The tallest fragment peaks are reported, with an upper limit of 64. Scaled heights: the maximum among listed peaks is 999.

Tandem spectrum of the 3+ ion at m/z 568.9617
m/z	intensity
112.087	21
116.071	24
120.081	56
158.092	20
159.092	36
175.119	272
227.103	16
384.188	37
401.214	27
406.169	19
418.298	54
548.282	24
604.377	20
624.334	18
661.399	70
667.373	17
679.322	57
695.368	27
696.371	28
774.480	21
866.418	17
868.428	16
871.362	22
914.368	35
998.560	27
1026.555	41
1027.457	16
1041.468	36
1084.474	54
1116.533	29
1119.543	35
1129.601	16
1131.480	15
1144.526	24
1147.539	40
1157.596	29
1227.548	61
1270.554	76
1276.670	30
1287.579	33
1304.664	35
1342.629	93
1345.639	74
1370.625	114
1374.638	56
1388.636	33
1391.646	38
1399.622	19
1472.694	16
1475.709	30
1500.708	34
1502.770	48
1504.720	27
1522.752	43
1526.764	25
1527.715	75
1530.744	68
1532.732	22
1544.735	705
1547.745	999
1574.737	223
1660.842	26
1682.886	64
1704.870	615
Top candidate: [TMTpro]-LWGLTEMFPER and a sodium ion in place of a proton (+21.982 Da), position not fixed by the fragments (0.90)
Taxon: Rattus norvegicus
Precursor neutral mass: 1703.863 Da
Peaks accounted for: 175.119 [y1], 401.214 [y3], 548.282 [y4], 679.322 [y5], 1287.579 [y10], 418.298 [b1], 604.377 [b2], 661.399 [b3], 774.480 [b4], 1026.555 [b6], 1157.596 [b7], 1304.664 [b8], 158.092 [y1-NH3], 384.188 [y3-NH3], 914.368 [y7-NH3], 1027.457 [y8-NH3], 1084.474 [y9-NH3], 1270.554 [y10-NH3], 998.560 [a6], 1129.601 [a7], 1276.670 [a8], 1704.870 [precursor], 112.087 [immonium R-NH3], 120.081 [immonium F], 159.092 [immonium W]

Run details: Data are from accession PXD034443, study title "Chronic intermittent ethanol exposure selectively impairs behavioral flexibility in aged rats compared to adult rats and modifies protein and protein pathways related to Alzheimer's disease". Sample origin: Rattus norvegicus. Recorded for this sample: material: hippocampus; time: aged (70 weeks old at start); tmt mix: ethanol gavage and water gavage rats; fraction: 14. Proteolysis was carried out with trypsin. Acquired on Q Exactive HF.